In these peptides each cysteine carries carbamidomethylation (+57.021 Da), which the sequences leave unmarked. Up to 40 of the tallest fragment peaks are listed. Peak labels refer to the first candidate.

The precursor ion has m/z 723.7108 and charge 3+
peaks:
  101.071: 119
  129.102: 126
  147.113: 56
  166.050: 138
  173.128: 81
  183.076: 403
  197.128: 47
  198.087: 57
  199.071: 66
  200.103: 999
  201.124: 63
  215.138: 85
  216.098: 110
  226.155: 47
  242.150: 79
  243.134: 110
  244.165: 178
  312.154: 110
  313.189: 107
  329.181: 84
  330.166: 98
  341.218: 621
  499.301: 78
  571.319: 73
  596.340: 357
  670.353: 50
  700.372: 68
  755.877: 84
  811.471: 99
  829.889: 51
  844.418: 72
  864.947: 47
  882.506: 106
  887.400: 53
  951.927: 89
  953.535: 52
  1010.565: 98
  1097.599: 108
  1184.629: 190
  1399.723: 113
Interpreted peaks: 147.113 [y1 +K] | 244.165 [y2 +P] | 341.218 [y3 +P] | 596.340 [y6 +PSA] | 811.471 [y8 +SK] | 882.506 [y9 +A] | 953.535 [y10 +A] | 1010.565 [y11 +G] | 1097.599 [y12 +S] | 1184.629 [y13 +S] | 1399.723 [y15 +SQ] | 700.372 [y15^2] | 200.103 [b2 +AQ] | 313.189 [b3 +I] | 129.102 [y1-H2O] | 226.155 [y2-H2O] | 755.877 [y16-NH3^2] | 183.076 [b2-NH3] | 173.128 [int. SL-CO] | 198.087 [int. QS-H2O] | 201.124 [int. SL] | 215.138 [int. IE-CO] | 216.098 [int. QS] | 242.150 [int. QI] | 243.134 [int. IE] | 312.154 [int. IES-H2O] | 329.181 [int. SLQ] | 330.166 [int. IES] | 101.071 [immonium Q]
Top candidate: AQIESLQSQSSGAASKPSAPPK (confidence 99%)
Molecular formula: C91H153N27O34
Explained intensity: 86%
Bonds covered: 13 of 21

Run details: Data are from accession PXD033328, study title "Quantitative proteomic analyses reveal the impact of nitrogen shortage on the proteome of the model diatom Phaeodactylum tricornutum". The sample was taken from Phaeodactylum tricornutum. Sample conditions: strain: Pt1 CCMP2561; material: cells; time: 7 days. Protease used: trypsin. The fragmentation method was HCD, and the measurements were made on Q Exactive HF.